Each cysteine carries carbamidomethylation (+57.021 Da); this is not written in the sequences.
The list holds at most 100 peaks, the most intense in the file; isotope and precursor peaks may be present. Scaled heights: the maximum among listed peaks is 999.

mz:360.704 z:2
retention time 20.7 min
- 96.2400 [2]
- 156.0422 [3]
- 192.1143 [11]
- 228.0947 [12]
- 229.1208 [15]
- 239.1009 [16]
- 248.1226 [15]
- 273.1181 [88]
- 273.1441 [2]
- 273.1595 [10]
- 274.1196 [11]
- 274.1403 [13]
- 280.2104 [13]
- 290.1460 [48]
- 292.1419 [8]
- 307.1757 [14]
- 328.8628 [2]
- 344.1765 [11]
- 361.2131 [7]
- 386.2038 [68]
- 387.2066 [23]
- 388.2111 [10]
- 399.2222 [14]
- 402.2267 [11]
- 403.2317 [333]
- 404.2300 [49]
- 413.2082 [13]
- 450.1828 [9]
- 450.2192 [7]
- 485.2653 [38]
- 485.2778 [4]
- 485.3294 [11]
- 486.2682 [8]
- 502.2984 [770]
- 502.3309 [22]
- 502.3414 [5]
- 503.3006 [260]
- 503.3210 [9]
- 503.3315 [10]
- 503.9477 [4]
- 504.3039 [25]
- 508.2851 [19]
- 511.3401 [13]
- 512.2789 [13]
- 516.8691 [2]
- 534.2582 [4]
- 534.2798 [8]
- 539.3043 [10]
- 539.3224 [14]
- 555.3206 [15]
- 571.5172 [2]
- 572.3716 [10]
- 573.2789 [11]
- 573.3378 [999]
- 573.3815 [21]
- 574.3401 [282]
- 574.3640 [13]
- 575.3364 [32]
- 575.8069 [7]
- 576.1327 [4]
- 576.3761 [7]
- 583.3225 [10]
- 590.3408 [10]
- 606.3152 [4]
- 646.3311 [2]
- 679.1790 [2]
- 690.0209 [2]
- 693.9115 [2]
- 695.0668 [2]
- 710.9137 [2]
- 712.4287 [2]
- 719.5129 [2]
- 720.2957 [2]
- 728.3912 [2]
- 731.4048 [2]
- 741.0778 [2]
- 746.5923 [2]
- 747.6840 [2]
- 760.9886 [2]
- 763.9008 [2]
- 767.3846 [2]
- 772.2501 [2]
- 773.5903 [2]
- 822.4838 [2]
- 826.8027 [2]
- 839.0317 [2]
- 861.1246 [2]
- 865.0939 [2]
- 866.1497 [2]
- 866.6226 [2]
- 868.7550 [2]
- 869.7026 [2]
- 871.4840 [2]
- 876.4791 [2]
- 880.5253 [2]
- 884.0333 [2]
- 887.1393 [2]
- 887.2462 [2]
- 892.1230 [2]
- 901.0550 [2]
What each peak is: 502.2984 y5, 290.1460 b3 +AFA, 403.2317 b4 +I, 485.2653 y5-17, 486.2682 y5-17 13C, 503.3006 y5 13C
Candidate sequences: {"AFAIGNK": "60%", "another sequence or form": "40%"}
Measured neutral mass: 719.393 Da

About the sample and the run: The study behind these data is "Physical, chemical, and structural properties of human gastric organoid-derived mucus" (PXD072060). Organisms in this study: Homo sapiens and Sus scrofa domesticus. Digestion was done with trypsin. Instrument for these spectra: Bruker Daltonics timsTOF series.